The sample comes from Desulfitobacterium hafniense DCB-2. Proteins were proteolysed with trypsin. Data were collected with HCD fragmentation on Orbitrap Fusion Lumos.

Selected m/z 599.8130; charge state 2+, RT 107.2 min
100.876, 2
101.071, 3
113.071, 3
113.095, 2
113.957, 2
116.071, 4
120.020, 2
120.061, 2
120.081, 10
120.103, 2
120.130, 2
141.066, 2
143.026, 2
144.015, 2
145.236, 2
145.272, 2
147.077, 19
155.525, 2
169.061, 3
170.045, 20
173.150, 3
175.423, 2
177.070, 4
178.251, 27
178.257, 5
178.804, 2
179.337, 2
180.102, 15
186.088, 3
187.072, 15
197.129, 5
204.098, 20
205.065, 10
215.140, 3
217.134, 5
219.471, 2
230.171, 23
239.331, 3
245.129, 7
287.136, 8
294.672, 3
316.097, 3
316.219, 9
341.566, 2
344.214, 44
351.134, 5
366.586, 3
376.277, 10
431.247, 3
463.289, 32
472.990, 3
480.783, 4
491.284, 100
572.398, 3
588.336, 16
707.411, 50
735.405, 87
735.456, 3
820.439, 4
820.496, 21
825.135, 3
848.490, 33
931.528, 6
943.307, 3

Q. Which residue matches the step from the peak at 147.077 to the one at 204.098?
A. The spacing of 57.021 matches glycine (G), whose residue mass is 57.021.

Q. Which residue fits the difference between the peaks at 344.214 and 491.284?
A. That is a gap of 147.070, so it matches phenylalanine (F) (residue mass 147.068).

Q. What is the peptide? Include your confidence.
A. {"[+229.1629]-NFPFLM[+15.9949]GQ": 0.99}

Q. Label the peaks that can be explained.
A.
491.284  b2
735.405  b4
707.411  a4
344.214  b1
848.490  b5
463.289  a2
230.171  whole tag
820.496  a5
204.098  y2
147.077  y1
588.336  b3
187.072  y2-NH3
120.081  imm. F
205.065  internal-M[+15.9949]G
316.219  a1
287.136  y3-CH4SO
245.129  internal-FP
931.528  b6-CH4SO
351.134  y3
217.134  internal-FP-CO
177.070  internal-M[+15.9949]G-CO
186.088  y2-H2O
101.071  imm. Q

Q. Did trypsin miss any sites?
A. Missed sites: 0.

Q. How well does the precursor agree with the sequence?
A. Calculated m/z: 599.8100; error: +4.9 ppm.